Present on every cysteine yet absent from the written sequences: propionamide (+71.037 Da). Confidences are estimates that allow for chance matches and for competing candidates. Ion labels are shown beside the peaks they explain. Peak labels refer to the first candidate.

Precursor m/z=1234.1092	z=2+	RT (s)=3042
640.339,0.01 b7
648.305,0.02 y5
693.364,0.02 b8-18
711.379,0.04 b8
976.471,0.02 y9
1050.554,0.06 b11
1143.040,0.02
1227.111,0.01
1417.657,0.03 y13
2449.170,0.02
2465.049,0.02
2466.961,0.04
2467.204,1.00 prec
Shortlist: {"LAAAQGQAPLEPTQDGSAIETCPK": "about even, 60%"}
Neutral mass: 2466.204 Da

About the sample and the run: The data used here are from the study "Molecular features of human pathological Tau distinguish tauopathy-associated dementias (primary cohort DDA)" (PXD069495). Sample from Homo sapiens. The sample: material: cerebral cortex; clinical group: chronic traumatic encephalopathy; extract: sarkosyl-insoluble fraction. Protease used: trypsin. Data were collected on timsTOF Pro.